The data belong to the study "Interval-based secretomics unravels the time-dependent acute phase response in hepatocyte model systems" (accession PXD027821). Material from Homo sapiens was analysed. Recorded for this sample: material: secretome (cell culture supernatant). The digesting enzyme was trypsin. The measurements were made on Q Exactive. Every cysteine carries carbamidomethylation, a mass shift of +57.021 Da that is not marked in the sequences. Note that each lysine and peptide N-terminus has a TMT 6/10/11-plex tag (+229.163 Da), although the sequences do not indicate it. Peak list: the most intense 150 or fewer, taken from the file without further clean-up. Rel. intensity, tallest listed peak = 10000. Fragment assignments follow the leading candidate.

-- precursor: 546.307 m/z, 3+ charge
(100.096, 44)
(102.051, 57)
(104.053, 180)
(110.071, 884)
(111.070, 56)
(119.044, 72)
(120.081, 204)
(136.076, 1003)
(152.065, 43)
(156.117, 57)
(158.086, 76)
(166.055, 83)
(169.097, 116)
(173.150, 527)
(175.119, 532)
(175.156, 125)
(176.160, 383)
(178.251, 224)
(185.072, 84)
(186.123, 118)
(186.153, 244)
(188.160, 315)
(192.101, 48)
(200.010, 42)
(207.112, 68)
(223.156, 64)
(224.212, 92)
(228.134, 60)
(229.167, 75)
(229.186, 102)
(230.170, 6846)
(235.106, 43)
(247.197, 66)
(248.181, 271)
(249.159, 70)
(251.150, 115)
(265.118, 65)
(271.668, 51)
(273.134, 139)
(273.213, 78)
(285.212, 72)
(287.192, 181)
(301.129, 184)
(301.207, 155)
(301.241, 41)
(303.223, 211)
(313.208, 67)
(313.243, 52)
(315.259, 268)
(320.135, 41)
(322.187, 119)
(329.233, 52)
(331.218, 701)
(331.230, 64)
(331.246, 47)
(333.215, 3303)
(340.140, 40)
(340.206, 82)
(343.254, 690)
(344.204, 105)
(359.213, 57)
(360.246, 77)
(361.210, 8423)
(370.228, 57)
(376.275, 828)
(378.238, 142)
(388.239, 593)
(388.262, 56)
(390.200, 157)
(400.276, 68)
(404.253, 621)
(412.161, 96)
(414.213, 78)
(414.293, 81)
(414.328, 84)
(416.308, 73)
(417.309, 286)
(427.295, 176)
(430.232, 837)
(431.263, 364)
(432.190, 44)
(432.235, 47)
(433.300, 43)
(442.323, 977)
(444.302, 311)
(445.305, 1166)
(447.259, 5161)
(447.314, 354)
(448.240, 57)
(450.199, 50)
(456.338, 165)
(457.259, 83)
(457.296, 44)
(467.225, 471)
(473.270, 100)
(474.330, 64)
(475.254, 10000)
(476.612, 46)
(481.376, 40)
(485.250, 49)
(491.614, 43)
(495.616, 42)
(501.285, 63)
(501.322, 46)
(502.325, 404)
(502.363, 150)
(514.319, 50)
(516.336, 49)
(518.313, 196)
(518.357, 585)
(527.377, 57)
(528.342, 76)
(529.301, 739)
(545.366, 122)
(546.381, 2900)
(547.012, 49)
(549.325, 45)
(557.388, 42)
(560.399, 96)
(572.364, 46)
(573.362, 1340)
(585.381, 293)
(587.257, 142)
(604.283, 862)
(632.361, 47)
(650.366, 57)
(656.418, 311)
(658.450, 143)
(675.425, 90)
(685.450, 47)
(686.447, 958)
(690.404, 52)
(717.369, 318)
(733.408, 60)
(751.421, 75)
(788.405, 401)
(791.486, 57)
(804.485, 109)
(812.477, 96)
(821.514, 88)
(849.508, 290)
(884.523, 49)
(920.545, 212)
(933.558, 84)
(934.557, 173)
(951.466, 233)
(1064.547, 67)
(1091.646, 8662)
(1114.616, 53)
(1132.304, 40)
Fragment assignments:
- y1 +R, 175.119
- y3 +YE, 467.225
- y4 +H, 604.283
- y5 +L, 717.369
- y6 +A, 788.405
- y7 +Y, 951.466
- y8 +L, 1064.547
- b1 +L, 343.254
- b2 +V, 442.323
- b3 +M, 573.362
- b4 +L, 686.447
- b5 +Y, 849.508
- b6 +A, 920.545
- y3-NH3, 450.199
- y4-NH3, 587.257
- a1, 315.259
- a2, 414.328
- a4, 658.450
- a5, 821.514
- imm. M, 104.053
- imm. H, 110.071
- imm. Y, 136.076
- whole tag, 230.170
Possible peptides: {"LVMLYALHYER": "strong, 90%"}
Theoretical neutral mass: 1635.9010 Da
Intensity explained: 23%
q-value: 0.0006
Protein match: Vacuolar protein sorting-associated protein 45 (VPS45, Q9NRW7)
Organism: Homo sapiens
Order taken from the database: Y9-E10